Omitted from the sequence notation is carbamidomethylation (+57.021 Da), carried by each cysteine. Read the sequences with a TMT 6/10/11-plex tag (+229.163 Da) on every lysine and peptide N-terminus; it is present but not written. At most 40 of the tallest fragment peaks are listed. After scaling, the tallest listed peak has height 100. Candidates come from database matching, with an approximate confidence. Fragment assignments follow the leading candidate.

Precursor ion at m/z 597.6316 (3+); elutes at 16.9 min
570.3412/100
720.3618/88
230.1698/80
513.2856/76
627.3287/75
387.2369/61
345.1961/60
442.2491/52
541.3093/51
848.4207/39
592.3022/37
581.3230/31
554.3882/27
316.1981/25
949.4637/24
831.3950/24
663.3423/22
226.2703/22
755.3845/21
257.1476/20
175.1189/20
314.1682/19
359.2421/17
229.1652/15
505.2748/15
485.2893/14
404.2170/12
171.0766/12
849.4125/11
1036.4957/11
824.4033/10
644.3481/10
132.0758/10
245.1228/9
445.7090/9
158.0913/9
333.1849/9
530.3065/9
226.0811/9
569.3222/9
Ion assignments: 175.12 = y1 | 333.18 = y3 | 505.27 = y5 | 592.30 = y6 | 663.34 = y7 | 720.36 = y8 | 848.42 = y9 | 949.46 = y10 | 1036.50 = y11 | 345.20 = b1 | 442.25 = b2 | 513.29 = b3 | 627.33 = b4 | 755.38 = b5 | 158.09 = y1-NH3 | 245.12 = y2-NH3 | 831.40 = y9-NH3 | 824.40 = b6-H2O | 485.29 = a3 | 230.17 = cleaved tag
Best hit: DPANQSTQGASTAASR
Estimated confidence: secure
PTMs: only the fixed ones
Elemental formula: C68[13C]4H120N23[15N]O29
Monoisotopic mass: 1789.8758 Da
Share of listed intensity explained: 59%
Backbone bonds with an ion: 13 of 15
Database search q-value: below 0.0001
Taxon: Homo sapiens
Order not fixed by the main ion series: T12-A13, A14-S15

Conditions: Taxon: Homo sapiens. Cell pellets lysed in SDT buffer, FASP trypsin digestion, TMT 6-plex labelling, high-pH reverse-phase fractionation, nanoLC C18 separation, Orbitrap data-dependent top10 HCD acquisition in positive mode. Sample conditions: strain: SaOS-2; material: osteosarcoma cells; tmt mix: MST4 overexpression and empty vector control, three replicates each. Protease for the digest: trypsin. Instrument = Orbitrap Fusion; fragmentation = HCD.